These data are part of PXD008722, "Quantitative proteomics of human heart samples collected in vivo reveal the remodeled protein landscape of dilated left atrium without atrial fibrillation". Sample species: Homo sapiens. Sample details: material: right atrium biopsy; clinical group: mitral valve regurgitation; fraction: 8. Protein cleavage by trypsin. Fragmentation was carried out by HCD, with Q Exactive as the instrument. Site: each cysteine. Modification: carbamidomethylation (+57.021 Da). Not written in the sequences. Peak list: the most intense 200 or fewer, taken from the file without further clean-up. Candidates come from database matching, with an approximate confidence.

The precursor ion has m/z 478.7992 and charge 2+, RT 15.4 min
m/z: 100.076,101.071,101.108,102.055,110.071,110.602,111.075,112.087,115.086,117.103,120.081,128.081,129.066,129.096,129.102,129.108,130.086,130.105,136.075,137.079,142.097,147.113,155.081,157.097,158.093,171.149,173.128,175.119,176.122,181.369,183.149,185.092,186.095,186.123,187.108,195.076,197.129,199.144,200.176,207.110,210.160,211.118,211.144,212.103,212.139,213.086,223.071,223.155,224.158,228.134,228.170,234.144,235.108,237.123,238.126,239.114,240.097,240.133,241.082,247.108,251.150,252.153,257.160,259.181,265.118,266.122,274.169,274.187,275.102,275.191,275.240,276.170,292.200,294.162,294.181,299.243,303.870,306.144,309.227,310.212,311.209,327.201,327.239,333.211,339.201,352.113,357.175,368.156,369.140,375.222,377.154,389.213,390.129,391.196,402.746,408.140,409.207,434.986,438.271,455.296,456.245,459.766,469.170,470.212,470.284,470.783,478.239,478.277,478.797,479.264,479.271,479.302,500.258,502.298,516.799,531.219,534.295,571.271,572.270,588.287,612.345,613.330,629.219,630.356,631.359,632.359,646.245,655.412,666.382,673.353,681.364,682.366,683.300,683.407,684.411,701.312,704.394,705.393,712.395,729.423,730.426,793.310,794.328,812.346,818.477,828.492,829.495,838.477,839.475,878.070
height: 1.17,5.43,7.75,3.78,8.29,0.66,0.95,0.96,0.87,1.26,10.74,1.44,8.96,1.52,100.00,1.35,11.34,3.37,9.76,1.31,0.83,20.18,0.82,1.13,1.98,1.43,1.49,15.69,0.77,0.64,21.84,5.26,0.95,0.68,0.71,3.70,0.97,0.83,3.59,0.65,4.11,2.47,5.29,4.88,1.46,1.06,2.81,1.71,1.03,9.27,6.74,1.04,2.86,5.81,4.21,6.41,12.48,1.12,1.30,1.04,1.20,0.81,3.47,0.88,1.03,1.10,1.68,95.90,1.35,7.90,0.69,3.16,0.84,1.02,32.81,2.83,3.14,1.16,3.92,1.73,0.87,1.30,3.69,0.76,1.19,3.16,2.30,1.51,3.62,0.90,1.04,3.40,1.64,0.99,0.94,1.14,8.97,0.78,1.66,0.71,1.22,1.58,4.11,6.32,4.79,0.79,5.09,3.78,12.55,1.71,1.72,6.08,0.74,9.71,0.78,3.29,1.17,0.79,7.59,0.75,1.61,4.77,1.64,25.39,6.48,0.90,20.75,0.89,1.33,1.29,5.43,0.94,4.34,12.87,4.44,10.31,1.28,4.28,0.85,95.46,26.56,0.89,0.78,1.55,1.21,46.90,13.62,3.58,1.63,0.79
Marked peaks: {"101.07": "imm. Q", "101.11": "a1", "112.09": "imm. R-NH3", "158.09": "y1-NH3", "171.15": "int VV-CO", "175.12": "y1", "176.12": "y1 iso1", "199.14": "int VV", "200.18": "a2", "210.16": "b2-H2O", "211.14": "b2-NH3", "228.13": "int VQ", "228.17": "b2", "257.16": "y2-NH3", "274.19": "y2", "275.19": "y2 iso1", "299.24": "a3", "309.23": "b3-H2O", "310.21": "b3-NH3", "327.20": "int VVQ", "327.24": "b3", "357.18": "int QLD", "389.21": "y3", "438.27": "b4-NH3", "455.30": "b4", "456.25": "int VQLD", "470.28": "precursor-NH3 2+", "470.78": "precursor-NH3 2+ iso1", "478.80": "precursor 2+", "479.30": "precursor 2+ iso1", "502.30": "y4", "612.35": "y5-H2O", "613.33": "y5-NH3", "630.36": "y5", "631.36": "y5 iso1", "632.36": "y5 iso2", "655.41": "a6", "666.38": "b6-NH3", "683.41": "b6", "684.41": "b6 iso1", "712.40": "y6-NH3", "729.42": "y6", "730.43": "y6 iso1", "828.49": "y7", "829.50": "y7 iso1"}
Leading candidate: KVVQLDVR (confident, 99%)
Elemental formula: C42H77N13O12
Intensity explained: 51%
Cleavages seen: 7 of 7
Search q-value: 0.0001
Precursor neutral mass: 955.584 Da
Order not shown by the fragments: none